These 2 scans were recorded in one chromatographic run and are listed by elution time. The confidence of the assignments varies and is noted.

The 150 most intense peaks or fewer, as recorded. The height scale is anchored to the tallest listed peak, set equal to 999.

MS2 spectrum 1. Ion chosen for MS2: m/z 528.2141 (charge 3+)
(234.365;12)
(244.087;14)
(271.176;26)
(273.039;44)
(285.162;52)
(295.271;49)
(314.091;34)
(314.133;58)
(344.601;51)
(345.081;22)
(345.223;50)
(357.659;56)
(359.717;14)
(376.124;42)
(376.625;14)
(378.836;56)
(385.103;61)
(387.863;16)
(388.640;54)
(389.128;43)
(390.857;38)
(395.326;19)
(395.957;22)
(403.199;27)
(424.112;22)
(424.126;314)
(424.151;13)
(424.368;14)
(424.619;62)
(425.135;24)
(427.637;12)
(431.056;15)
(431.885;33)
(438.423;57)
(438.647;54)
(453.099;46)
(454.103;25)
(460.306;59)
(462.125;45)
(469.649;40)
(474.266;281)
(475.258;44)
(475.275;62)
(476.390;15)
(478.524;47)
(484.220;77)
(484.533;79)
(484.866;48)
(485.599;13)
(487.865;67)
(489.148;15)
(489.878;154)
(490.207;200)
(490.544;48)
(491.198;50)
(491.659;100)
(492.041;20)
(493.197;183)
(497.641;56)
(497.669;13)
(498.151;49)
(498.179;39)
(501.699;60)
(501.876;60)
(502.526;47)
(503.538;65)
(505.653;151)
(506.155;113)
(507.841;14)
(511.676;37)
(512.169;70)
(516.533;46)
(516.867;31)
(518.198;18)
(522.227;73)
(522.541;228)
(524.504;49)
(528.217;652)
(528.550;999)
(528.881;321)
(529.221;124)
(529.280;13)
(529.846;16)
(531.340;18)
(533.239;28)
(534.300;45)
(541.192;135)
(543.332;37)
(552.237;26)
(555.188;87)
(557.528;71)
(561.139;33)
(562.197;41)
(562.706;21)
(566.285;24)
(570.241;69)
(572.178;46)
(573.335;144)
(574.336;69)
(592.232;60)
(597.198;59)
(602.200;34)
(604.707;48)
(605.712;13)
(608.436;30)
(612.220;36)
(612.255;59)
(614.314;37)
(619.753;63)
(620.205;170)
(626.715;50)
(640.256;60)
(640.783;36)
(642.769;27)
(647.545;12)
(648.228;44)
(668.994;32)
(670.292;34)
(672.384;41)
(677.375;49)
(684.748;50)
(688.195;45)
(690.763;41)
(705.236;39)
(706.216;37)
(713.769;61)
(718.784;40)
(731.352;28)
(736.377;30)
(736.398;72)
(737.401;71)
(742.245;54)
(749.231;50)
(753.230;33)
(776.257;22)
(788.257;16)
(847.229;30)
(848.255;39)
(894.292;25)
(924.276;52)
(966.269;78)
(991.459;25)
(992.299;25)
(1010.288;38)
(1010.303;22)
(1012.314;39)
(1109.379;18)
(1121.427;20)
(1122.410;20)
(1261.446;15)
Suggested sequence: DQGTYEDYVEGLR with a calcium ion in place of two protons (+37.947 Da) (unlocalised), probability 40%
Fragment assignments: y2-NH3 at 271.18, y3 at 345.22, y4 at 474.27, precursor-NH3³⁺ at 522.54, precursor³⁺ at 528.22, precursor³⁺ M+1 at 528.55, precursor³⁺ M+2 at 528.88, precursor³⁺ M+3 at 529.22, y5 at 573.34, y5 M+1 at 574.34, y6 at 736.40, b7 at 847.23, b8-H2O at 992.30, b8 at 1010.30, b9 at 1109.38

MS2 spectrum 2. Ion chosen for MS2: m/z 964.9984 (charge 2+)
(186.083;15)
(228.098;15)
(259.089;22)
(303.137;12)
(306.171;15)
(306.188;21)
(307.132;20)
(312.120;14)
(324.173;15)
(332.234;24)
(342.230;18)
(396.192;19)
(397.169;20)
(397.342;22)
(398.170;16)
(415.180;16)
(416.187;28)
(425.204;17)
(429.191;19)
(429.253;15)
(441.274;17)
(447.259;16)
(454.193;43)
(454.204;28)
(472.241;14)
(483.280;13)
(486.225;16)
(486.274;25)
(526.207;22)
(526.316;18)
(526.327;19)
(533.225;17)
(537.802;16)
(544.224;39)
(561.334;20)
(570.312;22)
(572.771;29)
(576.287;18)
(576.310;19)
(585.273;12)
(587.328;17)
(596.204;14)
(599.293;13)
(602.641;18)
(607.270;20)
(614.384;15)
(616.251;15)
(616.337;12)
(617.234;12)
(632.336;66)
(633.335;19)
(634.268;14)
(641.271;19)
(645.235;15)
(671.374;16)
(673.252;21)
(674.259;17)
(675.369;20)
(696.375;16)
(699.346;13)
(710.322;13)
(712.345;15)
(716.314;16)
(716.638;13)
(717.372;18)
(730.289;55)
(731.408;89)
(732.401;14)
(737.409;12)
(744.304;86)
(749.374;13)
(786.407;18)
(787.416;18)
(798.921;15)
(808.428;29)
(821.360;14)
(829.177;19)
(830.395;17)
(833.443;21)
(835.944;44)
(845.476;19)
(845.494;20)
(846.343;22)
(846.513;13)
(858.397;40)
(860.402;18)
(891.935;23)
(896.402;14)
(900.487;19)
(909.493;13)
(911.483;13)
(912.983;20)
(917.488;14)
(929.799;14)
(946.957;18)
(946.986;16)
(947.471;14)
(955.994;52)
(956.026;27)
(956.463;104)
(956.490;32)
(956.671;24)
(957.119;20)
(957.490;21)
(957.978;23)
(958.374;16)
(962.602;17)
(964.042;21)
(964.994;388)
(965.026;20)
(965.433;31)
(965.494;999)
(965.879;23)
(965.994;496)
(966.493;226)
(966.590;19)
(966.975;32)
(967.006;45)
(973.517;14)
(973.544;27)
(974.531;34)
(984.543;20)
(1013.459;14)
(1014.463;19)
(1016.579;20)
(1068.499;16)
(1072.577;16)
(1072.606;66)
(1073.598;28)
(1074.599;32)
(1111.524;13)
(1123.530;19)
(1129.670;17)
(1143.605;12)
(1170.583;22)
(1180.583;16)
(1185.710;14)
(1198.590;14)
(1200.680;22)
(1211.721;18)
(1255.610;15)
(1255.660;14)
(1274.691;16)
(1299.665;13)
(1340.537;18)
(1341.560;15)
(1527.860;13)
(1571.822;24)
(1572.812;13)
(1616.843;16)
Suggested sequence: EEVGEEAIVELVE(+57.02)NGKK, probability 55%; EEVGEEAIVELVENGK(+57.02)K, probability 15%
Fragment assignments (best match): b2 at 259.09, y3 at 332.23, b4-H2O at 397.17, b4 at 415.18, y4-NH3 at 429.25, b5-H2O at 526.21, b5 at 544.22, y5 at 632.34, y5 M+1 at 633.34, a7 at 716.31, y6 at 731.41, b7 at 744.30, y14²⁺ at 786.41, y15²⁺ at 835.94, b16²⁺ at 891.94, y16²⁺ at 900.49, precursor-H2O²⁺ at 955.99, b9 at 956.46, precursor-H2O²⁺ M+1 at 956.49, precursor²⁺ at 964.99, y8 at 973.54, y9 at 1072.61, a11 at 1170.58, b11-H2O at 1180.58, b11 at 1198.59, y14 at 1571.82, y14 M+1 at 1572.81

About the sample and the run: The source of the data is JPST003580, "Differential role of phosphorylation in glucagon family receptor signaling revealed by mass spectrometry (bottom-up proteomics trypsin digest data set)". Biological source: Homo sapiens. FreeStyle 293-F lysates; anti-FLAG (or streptavidin) enrichment on AssayMap Bravo; reduction, alkylation, trypsin/Lys-C digest; nanoElute C18 80 min gradient on timsTOF Pro, DDA-PASEF and DIA-PASEF; Mascot search and Skyline quantification. Recorded for this sample: strain: FreeStyle 293-F; material: cells; treatment: vehicle (DMSO); time: 10 min. The sample was digested using trypsin.